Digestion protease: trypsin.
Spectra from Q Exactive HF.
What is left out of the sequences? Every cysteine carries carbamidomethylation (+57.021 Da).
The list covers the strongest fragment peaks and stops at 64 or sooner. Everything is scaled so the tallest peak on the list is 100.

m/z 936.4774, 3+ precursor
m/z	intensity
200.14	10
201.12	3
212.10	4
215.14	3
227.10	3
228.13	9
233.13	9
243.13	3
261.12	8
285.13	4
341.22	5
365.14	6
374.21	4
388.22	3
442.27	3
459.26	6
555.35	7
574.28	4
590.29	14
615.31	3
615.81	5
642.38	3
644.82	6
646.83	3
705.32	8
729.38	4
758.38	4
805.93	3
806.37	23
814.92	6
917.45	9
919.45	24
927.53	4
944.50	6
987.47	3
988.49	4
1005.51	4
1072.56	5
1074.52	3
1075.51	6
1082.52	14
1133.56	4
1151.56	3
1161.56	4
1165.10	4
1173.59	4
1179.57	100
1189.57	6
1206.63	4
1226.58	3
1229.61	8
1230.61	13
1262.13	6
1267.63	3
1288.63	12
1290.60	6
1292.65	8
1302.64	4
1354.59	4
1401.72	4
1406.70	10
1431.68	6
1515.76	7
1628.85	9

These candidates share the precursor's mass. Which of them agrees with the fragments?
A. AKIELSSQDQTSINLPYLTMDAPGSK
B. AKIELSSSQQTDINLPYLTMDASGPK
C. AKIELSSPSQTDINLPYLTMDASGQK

Selected: B, AKIELSSSQQTDINLPYLTMDASGPK.

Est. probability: 0.99
Fragment matches: 200.14: b2, 201.12: int(LS), 215.14: int(LT), 228.13: int(IN), 233.13: int(PY-CO), 243.13: int(IE), 261.12: int(PY), 341.22: int(INL), 374.21: int(LPY), 388.22: y4, 442.27: b4, 459.26: y5, 555.35: b5, 574.28: y6, 590.29: y11 2+, 642.38: b6, 644.82: b12 2+, 646.83: y12 2+, 705.32: y7, 758.38: b14 2+, 805.93: b15-H2O 2+, 806.37: y8, 814.92: b15 2+, 919.45: y9, 944.50: b9, 987.47: y18-H2O 2+, 1072.56: b10, 1074.52: y20-H2O 2+, 1082.52: y10, 1161.56: y11-H2O, 1179.57: y11, 1288.63: b12, 1292.65: y12, 1401.72: b13, 1406.70: y13, 1515.76: b14, 1628.85: b15